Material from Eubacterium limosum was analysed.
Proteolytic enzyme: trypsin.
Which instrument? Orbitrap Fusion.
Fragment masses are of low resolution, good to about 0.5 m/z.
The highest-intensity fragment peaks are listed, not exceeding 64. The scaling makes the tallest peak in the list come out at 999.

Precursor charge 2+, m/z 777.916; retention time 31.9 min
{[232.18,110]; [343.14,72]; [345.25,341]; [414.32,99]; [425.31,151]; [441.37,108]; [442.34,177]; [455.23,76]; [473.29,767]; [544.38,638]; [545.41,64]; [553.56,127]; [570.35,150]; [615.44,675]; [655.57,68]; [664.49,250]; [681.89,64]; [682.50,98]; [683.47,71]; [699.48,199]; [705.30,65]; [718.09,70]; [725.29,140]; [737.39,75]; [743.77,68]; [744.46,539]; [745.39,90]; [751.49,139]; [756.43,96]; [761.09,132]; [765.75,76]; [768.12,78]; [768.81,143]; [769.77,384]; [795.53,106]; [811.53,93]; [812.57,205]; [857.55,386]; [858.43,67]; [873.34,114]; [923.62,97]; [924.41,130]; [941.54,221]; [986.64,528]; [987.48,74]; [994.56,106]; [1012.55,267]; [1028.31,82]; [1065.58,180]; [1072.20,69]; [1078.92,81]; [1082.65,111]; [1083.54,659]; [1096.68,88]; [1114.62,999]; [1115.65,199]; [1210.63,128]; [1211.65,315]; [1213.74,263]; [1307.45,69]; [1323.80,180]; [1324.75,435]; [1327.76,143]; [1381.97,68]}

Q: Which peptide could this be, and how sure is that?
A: {"NLNVQELEAAQLGR": "almost certain"}

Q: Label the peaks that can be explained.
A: y2 at 232.18 | y3 at 345.25 | y4 at 473.29 | y5 at 544.38 | y6 at 615.44 | y7 at 744.46 | y8 at 857.55 | y9 at 986.64 | y10 at 1114.62 | y11 at 1213.74 | y12 at 1327.76 | y12²⁺ at 664.49 | b4 at 441.37 | b7 at 811.53 | b10 at 1082.65 | b11 at 1210.63 | b12 at 1323.80 | y4-H2O at 455.23 | y10-H2O at 1096.68 | y12-H2O²⁺ at 655.57 | b9-NH3 at 994.56 | b10-NH3 at 1065.58 | p-H2O²⁺ at 768.81 | p-NH3²⁺ at 769.77 | y5 M+1 at 545.41 | y7 M+1 at 745.39 | y8 M+1 at 858.43 | y9 M+1 at 987.48 | y10 M+1 at 1115.65

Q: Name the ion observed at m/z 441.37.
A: m/z 441.37 is assigned as b4, that is, the first 4 residues (NLNV), charge 1+.

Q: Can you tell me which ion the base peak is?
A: m/z 1114.62 is y10: the last 10 residues (QELEAAQLGR), charge 1+.

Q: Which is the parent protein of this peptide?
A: Lipoprotein (B2M23_12520, A0AAC9QV52), residues 181 to 194; the same sequence is also encoded elsewhere (other genes: 1).